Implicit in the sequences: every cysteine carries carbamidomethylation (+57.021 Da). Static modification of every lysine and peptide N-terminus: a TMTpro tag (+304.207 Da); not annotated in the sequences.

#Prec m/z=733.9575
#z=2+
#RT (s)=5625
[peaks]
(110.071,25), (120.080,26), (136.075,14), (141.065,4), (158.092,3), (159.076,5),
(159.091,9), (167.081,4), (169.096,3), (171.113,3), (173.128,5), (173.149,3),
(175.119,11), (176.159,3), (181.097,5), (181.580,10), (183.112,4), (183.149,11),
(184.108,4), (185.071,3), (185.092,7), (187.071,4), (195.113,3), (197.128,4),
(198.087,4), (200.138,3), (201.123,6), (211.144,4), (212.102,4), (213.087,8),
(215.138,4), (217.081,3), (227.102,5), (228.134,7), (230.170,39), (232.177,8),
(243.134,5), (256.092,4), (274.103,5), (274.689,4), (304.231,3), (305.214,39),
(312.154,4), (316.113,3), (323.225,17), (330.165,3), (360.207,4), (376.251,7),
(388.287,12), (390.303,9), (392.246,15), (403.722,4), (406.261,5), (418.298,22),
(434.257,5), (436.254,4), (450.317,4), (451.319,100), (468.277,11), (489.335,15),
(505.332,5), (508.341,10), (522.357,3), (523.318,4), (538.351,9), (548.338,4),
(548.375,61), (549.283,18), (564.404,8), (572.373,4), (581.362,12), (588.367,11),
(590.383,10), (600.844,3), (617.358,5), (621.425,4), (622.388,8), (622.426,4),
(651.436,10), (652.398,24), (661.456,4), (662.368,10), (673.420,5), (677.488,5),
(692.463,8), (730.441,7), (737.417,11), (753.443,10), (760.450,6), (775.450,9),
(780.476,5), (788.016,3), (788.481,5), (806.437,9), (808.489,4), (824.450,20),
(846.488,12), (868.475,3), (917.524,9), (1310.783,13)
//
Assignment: EDLLAAVK (95%)
Mods: only the fixed ones | Chemical formula: C54[13C]14H117N11[15N]4O19 | Calculated monoisotopic mass: 1465.9001 Da | Error: +0.2 ppm | Backbone bonds with an ion: 7 of 7 | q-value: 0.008 | Observed mass: 1465.900 Da | Order taken from the database: none
Peak assignments:
305.21 → cleaved tag
406.26 → a1
434.26 → b1
451.32 → y1
549.28 → b2
621.43 → y3
662.37 → b3
692.46 → y4
775.45 → b4
846.49 → b5
917.52 → b6

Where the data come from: Organism of origin: Mus musculus. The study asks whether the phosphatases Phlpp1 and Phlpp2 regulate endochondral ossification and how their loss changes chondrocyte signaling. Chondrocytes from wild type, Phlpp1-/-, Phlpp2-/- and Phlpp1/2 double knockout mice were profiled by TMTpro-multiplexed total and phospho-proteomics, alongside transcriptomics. Sample conditions: material: chondrocytes; extract: total protein (unenriched); fraction: 06. enzyme=trypsin. The mass spectrometer was Orbitrap Fusion Lumos.